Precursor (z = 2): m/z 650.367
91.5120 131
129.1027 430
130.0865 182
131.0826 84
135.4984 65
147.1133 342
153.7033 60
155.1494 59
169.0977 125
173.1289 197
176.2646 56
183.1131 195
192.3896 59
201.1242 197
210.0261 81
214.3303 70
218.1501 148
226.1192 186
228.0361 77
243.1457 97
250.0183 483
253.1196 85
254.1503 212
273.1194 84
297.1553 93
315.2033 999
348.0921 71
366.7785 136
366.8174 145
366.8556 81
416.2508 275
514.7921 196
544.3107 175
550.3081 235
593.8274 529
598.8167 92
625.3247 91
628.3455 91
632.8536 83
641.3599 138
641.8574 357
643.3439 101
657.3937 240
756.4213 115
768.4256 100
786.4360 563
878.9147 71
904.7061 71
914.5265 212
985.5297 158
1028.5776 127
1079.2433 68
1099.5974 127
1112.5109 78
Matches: {"LSANKELQTPAK": "99%"}
Modifications: none
Calculated monoisotopic mass: 1298.7194 Da
Matched intensity: 73%
Bonds covered: 11 of 11
Protein's organism: Arabidopsis thaliana
Measured neutral mass: 1298.719 Da
Residues whose order the peaks leave open: none
Assignments:
m/z 147.1133: y1+ +K
m/z 218.1501: y2+ +A
m/z 315.2033: y3+ +P
m/z 416.2508: y4+ +T
m/z 544.3107: y5+ +Q
m/z 657.3937: y6+ +L
m/z 786.4360: y7+ +E
m/z 914.5265: y8+ +K
m/z 1028.5776: y9+ +N
m/z 514.7921: y9++
m/z 1099.5974: y10+ +A
m/z 550.3081: y10++
m/z 593.8274: y11++ +S
m/z 201.1242: b2+ +LS
m/z 643.3439: b6+
m/z 756.4213: b7+ +L
m/z 985.5297: b9+ +QT
m/z 129.1027: y1-H2O+
m/z 130.0865: y1-NH3+
m/z 768.4256: y7-H2O+
m/z 183.1131: b2-H2O+
m/z 254.1503: b3-H2O+
m/z 625.3247: b6-H2O+
m/z 173.1289: a2+
m/z 641.3599: precursor-H2O++
m/z 641.8574: precursor-NH3++
m/z 169.0977: int PA
m/z 243.1457: int NK
m/z 273.1194: int SAN

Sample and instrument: The sample was obtained from Arabidopsis thaliana. Sample conditions: strain: Col-0; material: seedlings; time: 2 weeks old. Enzymatic digestion was performed using trypsin. Peptides were fragmented with HCD and the spectra were recorded on Q Exactive.